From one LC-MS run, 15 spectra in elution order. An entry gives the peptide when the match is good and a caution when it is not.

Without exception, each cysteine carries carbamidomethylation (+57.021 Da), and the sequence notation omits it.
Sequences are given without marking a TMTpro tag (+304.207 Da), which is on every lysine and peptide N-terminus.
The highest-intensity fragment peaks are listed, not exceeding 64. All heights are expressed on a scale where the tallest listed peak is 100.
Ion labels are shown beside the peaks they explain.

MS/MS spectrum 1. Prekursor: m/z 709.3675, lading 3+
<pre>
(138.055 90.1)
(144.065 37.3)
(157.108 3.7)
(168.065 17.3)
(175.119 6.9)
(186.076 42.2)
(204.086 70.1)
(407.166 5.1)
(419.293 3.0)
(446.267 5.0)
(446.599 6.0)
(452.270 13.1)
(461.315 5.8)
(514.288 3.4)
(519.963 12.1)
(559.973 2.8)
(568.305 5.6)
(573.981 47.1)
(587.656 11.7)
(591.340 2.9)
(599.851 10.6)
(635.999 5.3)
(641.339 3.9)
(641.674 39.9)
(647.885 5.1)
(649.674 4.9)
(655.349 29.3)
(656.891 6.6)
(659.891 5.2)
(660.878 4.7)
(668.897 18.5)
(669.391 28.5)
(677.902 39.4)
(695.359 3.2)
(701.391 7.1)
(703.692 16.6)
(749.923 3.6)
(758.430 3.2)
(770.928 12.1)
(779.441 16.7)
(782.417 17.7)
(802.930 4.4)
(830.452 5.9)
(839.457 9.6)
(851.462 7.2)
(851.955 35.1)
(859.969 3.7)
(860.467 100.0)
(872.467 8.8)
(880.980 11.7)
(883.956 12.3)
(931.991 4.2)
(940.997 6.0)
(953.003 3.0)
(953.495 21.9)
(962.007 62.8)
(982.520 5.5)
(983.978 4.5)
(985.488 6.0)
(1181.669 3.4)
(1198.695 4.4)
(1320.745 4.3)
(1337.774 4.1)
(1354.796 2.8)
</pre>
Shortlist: no confident match

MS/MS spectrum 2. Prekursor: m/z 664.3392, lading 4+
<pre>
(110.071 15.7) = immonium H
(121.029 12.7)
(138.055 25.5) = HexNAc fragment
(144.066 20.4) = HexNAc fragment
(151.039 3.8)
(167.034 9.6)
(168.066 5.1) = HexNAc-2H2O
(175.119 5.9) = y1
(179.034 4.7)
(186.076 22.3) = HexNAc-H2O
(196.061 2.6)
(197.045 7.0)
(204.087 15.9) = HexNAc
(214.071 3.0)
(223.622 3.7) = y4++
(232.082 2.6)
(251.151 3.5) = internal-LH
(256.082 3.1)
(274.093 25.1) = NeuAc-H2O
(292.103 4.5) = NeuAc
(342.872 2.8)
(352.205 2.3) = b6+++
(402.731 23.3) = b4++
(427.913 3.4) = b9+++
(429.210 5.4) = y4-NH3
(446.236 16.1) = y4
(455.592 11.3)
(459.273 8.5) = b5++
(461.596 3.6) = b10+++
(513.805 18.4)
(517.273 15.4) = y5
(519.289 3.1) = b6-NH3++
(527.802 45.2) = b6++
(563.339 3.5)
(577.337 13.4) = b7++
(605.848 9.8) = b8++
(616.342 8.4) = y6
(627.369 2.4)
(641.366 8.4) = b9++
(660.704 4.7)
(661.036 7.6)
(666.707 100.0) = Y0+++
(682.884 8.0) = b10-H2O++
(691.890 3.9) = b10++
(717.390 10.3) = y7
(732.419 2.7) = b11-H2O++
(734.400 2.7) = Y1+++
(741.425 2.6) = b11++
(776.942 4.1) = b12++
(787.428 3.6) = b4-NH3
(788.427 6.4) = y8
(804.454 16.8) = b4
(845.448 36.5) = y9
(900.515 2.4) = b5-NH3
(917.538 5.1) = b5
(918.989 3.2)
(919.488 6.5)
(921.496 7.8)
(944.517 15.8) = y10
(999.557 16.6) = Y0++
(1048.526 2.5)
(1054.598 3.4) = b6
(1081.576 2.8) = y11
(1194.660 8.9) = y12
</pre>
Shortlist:
1) RVEDLHVGATVAPSSR with O-linked sugar of composition HexNAc1Hex1NeuAc1 (+656.228 Da); the site is not settled (0.90)

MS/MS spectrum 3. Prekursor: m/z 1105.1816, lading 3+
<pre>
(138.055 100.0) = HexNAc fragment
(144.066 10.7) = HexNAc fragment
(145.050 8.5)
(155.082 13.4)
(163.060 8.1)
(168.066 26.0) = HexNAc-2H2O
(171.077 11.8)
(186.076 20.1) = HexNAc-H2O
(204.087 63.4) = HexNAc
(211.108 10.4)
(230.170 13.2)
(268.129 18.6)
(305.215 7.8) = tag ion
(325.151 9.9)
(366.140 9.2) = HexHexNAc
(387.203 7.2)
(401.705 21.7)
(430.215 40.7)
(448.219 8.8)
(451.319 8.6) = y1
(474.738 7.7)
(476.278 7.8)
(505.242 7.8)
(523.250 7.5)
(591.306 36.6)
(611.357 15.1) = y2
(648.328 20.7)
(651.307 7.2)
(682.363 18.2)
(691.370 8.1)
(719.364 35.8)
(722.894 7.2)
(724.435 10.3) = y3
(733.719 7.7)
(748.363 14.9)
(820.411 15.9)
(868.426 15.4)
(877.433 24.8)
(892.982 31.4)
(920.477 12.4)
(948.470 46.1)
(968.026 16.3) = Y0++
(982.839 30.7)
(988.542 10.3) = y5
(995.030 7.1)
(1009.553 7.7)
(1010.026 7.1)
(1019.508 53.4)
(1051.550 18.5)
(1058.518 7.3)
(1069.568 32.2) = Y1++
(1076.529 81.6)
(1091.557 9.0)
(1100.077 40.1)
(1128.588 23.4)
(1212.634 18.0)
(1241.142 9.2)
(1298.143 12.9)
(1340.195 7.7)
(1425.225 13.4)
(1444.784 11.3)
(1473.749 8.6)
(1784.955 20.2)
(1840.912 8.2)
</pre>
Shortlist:
1) EASQN(HexNAc2Hex6)ITYICK (0.90)

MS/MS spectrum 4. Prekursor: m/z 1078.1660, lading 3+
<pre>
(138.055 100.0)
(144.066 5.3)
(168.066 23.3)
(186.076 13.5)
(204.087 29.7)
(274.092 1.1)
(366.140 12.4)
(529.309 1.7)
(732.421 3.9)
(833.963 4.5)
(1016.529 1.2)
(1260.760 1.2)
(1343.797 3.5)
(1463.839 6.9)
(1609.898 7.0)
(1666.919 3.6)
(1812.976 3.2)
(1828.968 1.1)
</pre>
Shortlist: none found

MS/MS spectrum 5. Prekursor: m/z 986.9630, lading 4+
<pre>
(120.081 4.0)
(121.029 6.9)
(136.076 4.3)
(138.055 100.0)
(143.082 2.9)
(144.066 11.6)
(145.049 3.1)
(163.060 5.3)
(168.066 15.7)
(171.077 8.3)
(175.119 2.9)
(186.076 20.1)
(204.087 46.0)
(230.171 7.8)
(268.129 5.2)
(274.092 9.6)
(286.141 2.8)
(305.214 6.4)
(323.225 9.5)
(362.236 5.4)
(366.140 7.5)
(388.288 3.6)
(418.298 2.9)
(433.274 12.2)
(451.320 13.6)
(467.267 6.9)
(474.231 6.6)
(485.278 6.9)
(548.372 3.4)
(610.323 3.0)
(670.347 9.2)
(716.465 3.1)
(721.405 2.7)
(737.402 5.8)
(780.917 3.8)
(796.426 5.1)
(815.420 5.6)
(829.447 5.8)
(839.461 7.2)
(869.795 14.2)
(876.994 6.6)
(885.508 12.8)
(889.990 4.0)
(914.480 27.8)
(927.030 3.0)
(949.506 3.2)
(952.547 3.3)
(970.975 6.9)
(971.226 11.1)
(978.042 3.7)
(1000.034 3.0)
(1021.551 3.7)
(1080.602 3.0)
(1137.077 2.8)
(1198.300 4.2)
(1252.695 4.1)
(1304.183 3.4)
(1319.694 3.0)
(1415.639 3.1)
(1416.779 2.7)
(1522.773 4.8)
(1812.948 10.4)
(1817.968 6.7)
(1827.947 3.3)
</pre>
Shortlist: unknown

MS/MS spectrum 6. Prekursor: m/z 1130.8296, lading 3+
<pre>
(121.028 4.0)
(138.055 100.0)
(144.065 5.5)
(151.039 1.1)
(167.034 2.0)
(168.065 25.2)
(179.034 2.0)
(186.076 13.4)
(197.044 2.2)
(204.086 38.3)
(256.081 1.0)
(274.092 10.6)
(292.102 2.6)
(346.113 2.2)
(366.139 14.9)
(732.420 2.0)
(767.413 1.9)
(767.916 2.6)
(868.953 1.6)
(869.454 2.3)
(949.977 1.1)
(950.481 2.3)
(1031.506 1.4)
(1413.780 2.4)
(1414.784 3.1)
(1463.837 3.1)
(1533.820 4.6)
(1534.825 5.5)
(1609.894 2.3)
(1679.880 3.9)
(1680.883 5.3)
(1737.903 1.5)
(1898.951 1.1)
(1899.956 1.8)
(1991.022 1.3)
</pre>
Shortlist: no peptide assigned

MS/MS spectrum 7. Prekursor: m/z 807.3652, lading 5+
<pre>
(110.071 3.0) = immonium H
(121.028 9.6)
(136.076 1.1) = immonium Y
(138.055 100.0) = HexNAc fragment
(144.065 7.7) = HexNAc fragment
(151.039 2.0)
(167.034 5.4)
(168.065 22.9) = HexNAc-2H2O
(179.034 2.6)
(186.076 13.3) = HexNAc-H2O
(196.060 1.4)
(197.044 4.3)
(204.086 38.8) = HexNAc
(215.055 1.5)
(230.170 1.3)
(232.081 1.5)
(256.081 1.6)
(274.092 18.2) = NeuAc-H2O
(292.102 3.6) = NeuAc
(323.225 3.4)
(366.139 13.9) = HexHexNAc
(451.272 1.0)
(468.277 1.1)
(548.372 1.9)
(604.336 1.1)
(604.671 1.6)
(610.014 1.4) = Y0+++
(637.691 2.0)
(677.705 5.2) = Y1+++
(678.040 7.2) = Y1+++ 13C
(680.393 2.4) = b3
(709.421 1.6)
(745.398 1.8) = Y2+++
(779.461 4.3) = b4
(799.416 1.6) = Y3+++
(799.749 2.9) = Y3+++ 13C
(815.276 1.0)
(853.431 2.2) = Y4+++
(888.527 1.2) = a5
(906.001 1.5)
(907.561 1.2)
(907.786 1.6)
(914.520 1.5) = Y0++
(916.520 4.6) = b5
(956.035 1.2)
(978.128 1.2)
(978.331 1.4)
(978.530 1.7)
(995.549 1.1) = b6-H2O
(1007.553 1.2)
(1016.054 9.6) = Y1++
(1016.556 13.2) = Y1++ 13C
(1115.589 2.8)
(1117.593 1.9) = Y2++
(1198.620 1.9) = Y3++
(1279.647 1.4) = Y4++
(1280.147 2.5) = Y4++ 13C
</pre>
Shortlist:
1) EVFVHPN(HexNAc4Hex5NeuAc2)YSK (0.90)

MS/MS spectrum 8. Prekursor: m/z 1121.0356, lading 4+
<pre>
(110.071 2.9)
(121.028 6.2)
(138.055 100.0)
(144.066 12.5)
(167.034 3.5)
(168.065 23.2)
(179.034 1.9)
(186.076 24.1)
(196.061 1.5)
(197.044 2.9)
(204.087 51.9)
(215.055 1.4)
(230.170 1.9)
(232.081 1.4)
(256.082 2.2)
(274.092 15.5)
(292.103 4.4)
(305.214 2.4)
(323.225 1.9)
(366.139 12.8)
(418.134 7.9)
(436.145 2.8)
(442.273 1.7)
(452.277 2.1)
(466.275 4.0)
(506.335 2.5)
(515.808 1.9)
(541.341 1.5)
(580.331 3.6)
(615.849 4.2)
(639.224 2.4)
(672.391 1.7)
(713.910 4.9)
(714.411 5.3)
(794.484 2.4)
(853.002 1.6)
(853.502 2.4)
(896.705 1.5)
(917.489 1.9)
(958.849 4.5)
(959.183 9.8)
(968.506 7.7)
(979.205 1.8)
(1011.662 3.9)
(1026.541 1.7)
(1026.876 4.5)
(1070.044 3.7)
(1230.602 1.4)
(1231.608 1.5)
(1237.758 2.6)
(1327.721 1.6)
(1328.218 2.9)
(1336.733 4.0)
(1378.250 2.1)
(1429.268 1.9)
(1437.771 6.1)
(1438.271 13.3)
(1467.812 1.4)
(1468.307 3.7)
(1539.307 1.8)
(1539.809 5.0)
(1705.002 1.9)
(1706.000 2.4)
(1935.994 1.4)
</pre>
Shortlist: unknown

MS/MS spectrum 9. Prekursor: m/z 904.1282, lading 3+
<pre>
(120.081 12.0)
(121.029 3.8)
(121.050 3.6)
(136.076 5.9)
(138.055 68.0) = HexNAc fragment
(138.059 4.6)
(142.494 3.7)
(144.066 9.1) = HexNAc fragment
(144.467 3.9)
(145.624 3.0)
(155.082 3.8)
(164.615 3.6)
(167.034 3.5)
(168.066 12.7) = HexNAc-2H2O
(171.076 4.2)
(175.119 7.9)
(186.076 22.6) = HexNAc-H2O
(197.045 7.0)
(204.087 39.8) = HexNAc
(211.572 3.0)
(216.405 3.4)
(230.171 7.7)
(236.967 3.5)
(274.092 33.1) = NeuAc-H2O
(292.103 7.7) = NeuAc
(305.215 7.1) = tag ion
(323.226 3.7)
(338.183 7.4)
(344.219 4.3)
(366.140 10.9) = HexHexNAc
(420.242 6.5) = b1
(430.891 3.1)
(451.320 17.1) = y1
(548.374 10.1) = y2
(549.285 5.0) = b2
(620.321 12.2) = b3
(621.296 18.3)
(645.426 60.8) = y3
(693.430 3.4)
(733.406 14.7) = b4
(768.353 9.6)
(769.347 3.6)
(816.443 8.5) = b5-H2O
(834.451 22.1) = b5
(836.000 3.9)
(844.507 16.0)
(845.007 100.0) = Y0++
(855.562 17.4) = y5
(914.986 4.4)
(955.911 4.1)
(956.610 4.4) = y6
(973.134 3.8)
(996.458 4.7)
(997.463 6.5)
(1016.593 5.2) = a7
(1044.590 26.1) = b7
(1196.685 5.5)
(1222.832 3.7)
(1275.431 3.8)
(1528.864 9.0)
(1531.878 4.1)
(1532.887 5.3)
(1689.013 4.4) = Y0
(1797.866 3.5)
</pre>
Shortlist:
1) DEAIT(O-HexNAc2Hex2NeuAc1)PLPPK (0.90)

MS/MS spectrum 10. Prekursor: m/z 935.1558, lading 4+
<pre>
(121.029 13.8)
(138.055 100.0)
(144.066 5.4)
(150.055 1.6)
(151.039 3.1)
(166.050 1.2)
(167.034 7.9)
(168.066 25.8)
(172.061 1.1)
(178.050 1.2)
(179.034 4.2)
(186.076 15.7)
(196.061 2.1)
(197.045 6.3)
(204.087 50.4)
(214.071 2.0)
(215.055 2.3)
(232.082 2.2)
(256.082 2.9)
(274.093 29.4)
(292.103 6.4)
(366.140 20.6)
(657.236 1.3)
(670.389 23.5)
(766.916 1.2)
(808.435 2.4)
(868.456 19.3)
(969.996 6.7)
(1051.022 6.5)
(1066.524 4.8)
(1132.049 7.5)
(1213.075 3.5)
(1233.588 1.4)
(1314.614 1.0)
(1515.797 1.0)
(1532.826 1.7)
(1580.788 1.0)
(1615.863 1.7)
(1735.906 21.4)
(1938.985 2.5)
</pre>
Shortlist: no confident match

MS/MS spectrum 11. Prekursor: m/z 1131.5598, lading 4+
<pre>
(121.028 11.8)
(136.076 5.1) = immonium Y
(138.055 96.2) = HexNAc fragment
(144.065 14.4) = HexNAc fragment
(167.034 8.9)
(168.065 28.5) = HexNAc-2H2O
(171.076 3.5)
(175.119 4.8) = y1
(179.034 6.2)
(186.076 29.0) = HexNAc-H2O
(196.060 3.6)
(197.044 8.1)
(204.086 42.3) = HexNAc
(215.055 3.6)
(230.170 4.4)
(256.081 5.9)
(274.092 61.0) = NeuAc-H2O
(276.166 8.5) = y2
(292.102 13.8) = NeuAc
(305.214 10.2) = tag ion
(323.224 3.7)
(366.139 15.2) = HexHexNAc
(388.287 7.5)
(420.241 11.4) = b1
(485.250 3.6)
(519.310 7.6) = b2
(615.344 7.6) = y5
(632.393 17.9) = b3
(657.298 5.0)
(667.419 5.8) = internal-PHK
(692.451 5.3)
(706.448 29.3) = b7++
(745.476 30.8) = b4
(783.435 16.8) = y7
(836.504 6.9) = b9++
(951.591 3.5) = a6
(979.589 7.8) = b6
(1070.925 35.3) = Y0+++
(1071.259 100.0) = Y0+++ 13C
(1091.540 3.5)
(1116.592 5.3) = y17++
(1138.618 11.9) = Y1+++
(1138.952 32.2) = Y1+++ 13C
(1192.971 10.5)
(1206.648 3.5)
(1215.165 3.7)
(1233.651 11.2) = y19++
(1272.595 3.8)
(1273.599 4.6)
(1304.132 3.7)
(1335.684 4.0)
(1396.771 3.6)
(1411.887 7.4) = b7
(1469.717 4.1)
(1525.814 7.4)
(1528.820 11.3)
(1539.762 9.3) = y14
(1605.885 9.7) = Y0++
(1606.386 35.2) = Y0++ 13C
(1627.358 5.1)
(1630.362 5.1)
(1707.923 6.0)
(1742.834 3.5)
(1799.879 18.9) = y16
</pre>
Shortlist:
1) DVLLPHKPYPEVSQSEPAPLETR, carrying O-linked sugar of composition HexNAc2Hex2NeuAc2 (+1312.455 Da) at an undetermined site (0.90)

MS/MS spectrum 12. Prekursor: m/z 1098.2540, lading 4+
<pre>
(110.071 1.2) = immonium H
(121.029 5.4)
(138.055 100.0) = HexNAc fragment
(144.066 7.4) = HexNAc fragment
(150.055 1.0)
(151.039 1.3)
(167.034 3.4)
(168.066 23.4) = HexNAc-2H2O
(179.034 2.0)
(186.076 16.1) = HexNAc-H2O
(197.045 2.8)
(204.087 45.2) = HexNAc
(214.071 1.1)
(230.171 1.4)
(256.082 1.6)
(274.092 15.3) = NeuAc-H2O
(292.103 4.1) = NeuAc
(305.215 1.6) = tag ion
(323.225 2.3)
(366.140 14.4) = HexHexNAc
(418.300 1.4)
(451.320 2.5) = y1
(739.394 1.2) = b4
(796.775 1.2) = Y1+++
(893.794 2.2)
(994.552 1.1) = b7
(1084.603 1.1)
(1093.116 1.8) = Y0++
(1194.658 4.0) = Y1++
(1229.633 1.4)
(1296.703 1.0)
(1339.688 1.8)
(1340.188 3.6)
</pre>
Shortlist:
1) TFADLAAHN(HexNAc4Hex5NeuAc2)QTFLK (0.90)

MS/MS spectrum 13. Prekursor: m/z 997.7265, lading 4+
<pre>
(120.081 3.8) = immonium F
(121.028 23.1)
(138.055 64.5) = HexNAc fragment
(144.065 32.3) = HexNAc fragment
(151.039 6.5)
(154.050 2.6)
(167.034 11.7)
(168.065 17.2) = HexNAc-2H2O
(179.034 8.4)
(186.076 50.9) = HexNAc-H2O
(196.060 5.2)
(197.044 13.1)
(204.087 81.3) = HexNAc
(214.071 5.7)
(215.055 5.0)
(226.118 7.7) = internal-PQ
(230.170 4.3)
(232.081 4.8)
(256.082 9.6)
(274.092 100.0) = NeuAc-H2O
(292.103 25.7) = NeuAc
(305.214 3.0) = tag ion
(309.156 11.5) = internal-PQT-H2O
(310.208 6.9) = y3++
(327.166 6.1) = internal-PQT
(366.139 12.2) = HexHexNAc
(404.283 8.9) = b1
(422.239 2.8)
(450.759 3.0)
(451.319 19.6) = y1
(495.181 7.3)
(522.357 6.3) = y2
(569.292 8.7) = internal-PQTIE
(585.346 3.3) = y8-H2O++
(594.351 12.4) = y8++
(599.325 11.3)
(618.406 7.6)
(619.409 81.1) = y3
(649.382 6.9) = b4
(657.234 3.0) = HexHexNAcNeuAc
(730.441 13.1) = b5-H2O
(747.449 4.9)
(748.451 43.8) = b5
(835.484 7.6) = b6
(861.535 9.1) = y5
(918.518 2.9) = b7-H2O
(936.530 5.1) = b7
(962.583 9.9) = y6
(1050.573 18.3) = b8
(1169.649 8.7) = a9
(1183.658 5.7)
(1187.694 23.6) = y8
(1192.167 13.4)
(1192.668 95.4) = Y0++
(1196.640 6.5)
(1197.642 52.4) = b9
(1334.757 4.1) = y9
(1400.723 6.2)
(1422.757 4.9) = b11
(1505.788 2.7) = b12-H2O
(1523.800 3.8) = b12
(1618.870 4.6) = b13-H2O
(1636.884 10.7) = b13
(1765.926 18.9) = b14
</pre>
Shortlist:
1) VSGTVSTNFPQTIEPAK plus O-linked sugar of composition HexNAc2Hex2NeuAc3 (+1603.551 Da), site not determined (0.90)

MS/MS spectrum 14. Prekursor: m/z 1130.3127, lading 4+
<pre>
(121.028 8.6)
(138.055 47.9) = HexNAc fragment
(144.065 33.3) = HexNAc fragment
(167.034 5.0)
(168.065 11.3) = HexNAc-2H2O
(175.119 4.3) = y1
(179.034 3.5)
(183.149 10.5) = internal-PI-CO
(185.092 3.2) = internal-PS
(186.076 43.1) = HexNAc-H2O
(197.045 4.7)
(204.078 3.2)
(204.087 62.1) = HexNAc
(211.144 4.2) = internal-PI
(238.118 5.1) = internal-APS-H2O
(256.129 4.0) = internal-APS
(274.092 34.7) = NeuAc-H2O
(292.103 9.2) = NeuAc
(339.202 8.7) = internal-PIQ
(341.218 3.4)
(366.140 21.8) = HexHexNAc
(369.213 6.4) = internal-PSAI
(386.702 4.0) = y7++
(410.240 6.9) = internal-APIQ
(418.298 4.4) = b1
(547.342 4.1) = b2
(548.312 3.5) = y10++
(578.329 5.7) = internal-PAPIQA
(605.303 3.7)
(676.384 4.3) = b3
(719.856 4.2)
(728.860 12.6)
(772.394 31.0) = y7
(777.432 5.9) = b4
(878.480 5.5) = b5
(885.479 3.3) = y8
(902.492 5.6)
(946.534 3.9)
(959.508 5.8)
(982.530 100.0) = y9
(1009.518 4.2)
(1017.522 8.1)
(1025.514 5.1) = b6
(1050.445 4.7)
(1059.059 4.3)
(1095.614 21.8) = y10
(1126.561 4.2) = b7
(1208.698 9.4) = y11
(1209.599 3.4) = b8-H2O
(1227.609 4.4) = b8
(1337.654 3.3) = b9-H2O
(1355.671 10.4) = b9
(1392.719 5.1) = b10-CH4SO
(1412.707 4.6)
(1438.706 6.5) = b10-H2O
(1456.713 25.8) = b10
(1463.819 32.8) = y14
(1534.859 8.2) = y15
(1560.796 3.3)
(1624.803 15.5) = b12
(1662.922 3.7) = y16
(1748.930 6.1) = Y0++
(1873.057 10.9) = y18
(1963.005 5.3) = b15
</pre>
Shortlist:
1) IEETTM(ox)TTQTPAPIQAPSAILPLPGQSVER, carrying O-linked sugar of composition HexNAc2Hex2NeuAc1 (+1021.360 Da) at an undetermined site (0.90)

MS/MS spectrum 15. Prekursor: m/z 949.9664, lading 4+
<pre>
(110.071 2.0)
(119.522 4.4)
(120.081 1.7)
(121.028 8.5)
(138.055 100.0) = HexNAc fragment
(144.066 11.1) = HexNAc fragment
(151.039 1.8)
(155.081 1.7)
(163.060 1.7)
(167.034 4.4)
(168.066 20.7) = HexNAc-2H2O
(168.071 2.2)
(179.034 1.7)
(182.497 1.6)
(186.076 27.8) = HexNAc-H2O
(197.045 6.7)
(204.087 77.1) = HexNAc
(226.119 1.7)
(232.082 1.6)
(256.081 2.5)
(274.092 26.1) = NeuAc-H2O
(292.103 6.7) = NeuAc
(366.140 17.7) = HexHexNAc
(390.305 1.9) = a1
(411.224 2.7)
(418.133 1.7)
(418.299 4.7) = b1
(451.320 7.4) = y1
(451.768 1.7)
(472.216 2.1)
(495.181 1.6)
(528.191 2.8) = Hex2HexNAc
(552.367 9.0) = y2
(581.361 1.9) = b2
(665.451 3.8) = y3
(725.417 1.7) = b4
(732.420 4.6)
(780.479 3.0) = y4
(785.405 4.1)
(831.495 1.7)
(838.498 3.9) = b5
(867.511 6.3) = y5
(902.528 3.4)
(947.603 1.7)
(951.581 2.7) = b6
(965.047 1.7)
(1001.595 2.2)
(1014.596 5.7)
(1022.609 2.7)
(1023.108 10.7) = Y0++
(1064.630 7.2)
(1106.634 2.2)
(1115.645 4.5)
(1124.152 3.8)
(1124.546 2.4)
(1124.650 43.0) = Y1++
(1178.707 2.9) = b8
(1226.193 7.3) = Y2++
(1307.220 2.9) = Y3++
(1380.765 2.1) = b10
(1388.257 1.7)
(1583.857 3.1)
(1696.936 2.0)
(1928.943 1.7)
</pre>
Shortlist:
1) IYSGILN(HexNAc4Hex4NeuAc1)LSDITK (0.90)

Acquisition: Organism of origin: Homo sapiens. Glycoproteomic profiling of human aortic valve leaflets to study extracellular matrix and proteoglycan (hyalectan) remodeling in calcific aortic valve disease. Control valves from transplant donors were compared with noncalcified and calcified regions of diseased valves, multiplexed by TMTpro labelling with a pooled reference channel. Recorded for this sample: material: aortic valve leaflet; extract: guanidine HCl extract, glycopeptide enriched (HILIC-Z); multiplexed groups: control valve, noncalcified and calcified regions of diseased valve, pooled reference. Protease: trypsin. The fragmentation method was HCD, and the measurements were made on Orbitrap Ascend.